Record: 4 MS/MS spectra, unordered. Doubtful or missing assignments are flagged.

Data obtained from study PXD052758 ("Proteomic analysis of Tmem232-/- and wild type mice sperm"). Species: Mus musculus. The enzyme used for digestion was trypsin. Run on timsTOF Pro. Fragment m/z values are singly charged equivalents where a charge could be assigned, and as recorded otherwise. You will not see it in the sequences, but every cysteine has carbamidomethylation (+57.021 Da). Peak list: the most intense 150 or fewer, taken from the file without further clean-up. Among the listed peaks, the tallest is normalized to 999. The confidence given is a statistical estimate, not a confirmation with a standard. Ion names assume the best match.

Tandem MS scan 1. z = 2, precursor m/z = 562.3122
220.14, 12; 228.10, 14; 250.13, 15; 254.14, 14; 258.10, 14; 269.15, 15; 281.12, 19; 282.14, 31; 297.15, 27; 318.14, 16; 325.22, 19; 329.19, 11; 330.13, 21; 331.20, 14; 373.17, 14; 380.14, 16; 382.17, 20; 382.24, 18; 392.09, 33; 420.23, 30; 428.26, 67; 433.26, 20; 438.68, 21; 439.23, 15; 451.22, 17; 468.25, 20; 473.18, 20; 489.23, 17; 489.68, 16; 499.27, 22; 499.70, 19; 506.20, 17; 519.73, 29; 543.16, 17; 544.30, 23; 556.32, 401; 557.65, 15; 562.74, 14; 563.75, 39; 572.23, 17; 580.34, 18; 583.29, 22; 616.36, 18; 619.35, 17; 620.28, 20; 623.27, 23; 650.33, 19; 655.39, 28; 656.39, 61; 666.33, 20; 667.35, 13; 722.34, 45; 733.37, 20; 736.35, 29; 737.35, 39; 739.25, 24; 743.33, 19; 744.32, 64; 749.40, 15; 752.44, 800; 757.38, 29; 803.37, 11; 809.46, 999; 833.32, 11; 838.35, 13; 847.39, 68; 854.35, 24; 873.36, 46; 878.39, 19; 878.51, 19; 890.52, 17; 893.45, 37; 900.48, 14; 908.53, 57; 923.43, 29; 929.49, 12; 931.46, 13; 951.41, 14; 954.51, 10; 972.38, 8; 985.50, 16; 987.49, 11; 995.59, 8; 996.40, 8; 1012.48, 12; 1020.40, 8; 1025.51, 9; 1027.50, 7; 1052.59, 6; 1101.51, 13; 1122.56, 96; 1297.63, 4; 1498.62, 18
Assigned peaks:
* 428.26 = y4
* 556.32 = y6 +GA
* 655.39 = y7 +V
* 752.44 = y8 +P
* 809.46 = y9 +G
* 908.53 = y10 +V
* 1052.59 = y12 +GS
Top candidate: AGSVGPVGAVGPR
P(correct): 99%
Chemical formula: C48H82N16O15 | Bonds covered: 7 of 12 | Protein's organism: Mus musculus | Order taken from the database: G2-S3, G8-A9, V10-R13

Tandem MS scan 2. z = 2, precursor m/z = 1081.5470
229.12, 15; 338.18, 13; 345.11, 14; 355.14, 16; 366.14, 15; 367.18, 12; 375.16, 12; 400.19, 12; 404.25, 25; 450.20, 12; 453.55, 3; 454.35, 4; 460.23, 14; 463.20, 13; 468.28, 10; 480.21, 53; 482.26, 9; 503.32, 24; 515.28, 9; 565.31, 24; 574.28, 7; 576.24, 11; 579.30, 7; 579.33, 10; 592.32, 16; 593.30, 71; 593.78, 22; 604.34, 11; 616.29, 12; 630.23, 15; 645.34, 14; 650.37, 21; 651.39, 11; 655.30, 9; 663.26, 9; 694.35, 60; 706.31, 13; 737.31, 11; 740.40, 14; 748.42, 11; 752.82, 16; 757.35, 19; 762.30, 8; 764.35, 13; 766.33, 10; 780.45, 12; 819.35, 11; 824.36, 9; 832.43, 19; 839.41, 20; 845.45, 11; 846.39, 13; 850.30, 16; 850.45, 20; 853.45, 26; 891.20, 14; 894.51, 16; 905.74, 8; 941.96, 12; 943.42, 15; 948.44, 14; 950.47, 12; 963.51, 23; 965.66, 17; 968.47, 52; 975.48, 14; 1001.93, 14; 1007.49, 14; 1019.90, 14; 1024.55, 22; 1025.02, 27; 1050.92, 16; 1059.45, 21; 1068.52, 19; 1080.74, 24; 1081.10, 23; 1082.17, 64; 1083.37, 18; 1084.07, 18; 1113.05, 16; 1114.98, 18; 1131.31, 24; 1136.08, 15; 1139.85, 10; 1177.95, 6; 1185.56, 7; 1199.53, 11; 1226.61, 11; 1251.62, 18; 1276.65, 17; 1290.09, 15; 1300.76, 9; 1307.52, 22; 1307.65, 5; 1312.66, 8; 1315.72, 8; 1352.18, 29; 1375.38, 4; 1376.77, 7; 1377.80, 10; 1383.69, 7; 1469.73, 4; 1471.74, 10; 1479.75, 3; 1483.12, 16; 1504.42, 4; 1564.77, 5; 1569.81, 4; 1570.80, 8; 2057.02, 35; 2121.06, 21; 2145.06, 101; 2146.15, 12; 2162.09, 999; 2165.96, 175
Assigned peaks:
* 404.25 = y4
* 503.32 = y5 +V
* 650.37 = y6 +F
* 1068.52 = y10
* 1312.66 = y12 +LM
* 1569.81 = y15 +TGV
* 229.12 = b2 +N[Deamidated]L
* 480.21 = b4 +HN
* 593.30 = b5 +I
* 694.35 = b6 +T
* 850.45 = b8 +GV
* 963.51 = b9 +L
* 463.20 = b4-NH3
* 832.43 = b8-H2O
* 338.18 = a3
* 1570.80 = y15 13C
Top candidate: N[Deamidated]LHNITGVLMTDSDFVSAVK
P(correct): 80%
Alternative assignments: NLHN[Deamidated]ITGVLMTDSDFVSAVK (10%)
These differ only in where the modification sits.

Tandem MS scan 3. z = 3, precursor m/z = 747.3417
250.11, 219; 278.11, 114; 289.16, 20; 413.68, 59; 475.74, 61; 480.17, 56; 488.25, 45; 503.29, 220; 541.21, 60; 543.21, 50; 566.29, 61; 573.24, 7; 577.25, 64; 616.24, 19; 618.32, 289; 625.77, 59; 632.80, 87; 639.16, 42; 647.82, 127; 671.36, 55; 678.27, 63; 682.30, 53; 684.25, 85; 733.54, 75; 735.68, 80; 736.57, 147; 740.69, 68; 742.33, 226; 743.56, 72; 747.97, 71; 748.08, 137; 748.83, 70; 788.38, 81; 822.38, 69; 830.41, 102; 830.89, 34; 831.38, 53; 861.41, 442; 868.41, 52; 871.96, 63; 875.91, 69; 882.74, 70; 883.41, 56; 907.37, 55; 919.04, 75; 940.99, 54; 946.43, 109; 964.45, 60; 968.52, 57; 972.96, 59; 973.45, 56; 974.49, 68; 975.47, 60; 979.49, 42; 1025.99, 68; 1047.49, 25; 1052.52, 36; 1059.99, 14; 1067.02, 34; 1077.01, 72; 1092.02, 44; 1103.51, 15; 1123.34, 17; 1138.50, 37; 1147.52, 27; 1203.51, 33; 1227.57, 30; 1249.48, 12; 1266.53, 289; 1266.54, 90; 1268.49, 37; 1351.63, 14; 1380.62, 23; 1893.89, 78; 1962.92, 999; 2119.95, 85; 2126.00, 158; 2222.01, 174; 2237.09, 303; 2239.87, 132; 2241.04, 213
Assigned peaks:
* 289.16 = y2 +NR
* 503.29 = y4 +TI
* 618.32 = y5 +D
* 861.41 = y7 +DQ
* 974.49 = y8 +I
* 1103.51 = y9 +E
* 830.41 = y14 2+
* 946.43 = y16 2+ +TM
* 1962.92 = y17 +A
* 2126.00 = y18 +Y
* 278.11 = b2 +NY
* 1266.54 = b11
* 972.96 = y17-H2O 2+
* 973.45 = y17-NH3 2+
* 250.11 = a2
Top candidate: NYATMRPDSTEIDQDTINR
P(correct): 99%
Chemical formula: C91H146N28O36S | Bonds covered: 10 of 18 | Protein's organism: Mus musculus | Order taken from the database: T4-M5, R6-T10, D13-Q14, T16-I17, N18-R19

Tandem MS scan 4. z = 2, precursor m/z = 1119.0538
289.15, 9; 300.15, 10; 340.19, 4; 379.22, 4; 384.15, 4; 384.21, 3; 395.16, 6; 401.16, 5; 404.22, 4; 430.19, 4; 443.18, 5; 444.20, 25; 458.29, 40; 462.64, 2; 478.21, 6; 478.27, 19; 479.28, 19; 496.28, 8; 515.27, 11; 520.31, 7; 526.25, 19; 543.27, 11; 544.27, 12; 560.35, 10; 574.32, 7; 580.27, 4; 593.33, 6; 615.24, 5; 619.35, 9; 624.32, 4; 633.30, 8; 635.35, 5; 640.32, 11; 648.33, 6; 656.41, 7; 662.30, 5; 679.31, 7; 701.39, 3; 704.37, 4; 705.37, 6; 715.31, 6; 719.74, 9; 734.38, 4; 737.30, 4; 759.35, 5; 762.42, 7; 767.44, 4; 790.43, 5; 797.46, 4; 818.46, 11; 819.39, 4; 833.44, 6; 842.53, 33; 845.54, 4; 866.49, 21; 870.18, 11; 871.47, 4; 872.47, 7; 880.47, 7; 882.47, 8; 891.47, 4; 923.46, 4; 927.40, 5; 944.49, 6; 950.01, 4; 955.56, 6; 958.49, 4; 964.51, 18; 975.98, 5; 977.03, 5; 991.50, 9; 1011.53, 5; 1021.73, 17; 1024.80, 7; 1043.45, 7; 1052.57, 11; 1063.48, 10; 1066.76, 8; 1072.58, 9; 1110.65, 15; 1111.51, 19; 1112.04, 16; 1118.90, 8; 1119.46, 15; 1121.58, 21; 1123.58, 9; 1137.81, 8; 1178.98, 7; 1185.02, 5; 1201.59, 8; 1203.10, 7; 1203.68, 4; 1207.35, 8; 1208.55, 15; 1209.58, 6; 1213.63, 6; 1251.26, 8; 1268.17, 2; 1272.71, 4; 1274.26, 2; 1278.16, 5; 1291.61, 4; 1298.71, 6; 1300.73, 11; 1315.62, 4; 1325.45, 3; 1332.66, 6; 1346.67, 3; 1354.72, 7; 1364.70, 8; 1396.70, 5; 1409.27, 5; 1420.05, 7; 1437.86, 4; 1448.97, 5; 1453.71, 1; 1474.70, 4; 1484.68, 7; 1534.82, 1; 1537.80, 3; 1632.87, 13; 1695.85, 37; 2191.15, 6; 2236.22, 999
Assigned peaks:
* 574.32 = y5
* 1208.55 = y11
* 1484.68 = y13 +LY
* 444.20 = b4
* 543.27 = b5 +V
* 640.32 = b6 +P
* 866.49 = b8 +IL
* 1043.45 = y10-H2O
* 526.25 = b5-NH3
* 1011.53 = b9-H2O
Top candidate: SELNVPILYFAGDDEGIQEK
P(correct): 90%
Chemical formula: C100H153N23O35 | Bonds covered: 7 of 19 | Protein's organism: Mus musculus | Order taken from the database: S1-N4, F10-E15, G16-K20